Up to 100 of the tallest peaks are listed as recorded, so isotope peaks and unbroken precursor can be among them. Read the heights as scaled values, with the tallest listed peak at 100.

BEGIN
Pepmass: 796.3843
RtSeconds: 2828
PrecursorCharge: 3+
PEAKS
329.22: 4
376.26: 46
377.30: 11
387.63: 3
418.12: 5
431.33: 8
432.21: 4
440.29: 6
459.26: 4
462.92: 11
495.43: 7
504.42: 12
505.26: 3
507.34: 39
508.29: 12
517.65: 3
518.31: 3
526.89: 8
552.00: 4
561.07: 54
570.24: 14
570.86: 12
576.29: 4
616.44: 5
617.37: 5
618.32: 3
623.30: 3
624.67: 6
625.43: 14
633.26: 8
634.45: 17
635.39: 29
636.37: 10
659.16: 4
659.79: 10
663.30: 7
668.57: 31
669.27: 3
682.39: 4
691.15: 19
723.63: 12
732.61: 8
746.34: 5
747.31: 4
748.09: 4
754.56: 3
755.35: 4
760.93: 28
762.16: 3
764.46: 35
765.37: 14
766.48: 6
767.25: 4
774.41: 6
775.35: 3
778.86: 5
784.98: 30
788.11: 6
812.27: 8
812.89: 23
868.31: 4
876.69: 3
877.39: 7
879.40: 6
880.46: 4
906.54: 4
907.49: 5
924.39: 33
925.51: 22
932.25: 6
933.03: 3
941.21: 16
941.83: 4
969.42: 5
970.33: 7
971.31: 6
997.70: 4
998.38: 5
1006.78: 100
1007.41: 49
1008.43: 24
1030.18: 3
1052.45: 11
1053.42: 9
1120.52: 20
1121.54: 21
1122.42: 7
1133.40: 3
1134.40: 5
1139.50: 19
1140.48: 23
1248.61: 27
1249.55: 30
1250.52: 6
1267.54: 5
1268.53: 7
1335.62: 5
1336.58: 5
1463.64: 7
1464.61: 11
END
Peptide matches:
- (tmt)-VSC(cam)SESQLQSQC(cam)EQMK(tmt), very strong
PTMs: a TMT 6/10/11-plex tag on the N-terminus, carbamidomethylation on C3, carbamidomethylation on C12 and a TMT 6/10/11-plex tag on K16; Molecular formula: C90[13C]8H165N25[15N]2O35S3; Source protein: Coiled-coil domain-containing protein 186 (CCDC186, Q7Z3E2); Species: Homo sapiens; Order not fixed by the main ion series: S2-C3, E5-S6
Interpreted peaks: 329.22 b1 | 376.26 y1 | 377.30 y1 13C | 462.92 y5^2 | 504.42 b7^2 | 507.34 y2 | 508.29 y2 13C | 526.89 y6^2 | 561.07 b8^2 | 570.24 y7^2 | 576.29 b3 | 617.37 y3-H2O | 634.45 y8^2 | 635.39 y3 | 636.37 y3 13C | 659.79 b10-H2O^2 or b10-NH3^2 | 663.30 b4 | 668.57 b10^2 | 691.15 y9^2 | 723.63 b11-H2O^2 | 732.61 b11^2 | 764.46 y4 | 765.37 y4 13C | 774.41 b5-H2O | 775.35 b5-H2O 13C | 879.40 b6 | 880.46 b6 13C | 924.39 y5 | 925.51 y5 13C | 941.21 b14^2 | 1006.78 b15^2 | 1007.41 b7 | 1008.43 b7 13C | 1052.45 y6 | 1053.42 y6 13C | 1120.52 b8 | 1121.54 y7-H2O | 1122.42 y7-H2O 13C | 1139.50 y7 | 1248.61 b9 | 1267.54 y8 | 1335.62 b10 | 1336.58 b10 13C | 1463.64 b11

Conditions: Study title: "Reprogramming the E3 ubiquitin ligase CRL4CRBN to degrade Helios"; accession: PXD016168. organism=Homo sapiens. Recorded for this sample: run type: fraction series; strain: Jurkat; material: cells; health: T-cell acute lymphoblastic leukemia cell line; time: 4 hours; tmt channels: vehicle (DMSO) x3, ALV1 1 µM, ALV2 1 µM; fraction: 5. The peptides come from proteins digested with trypsin. MS/MS on Orbitrap Fusion Lumos, fragmentation by CID. Fragment masses are of low resolution, good to about 0.5 m/z.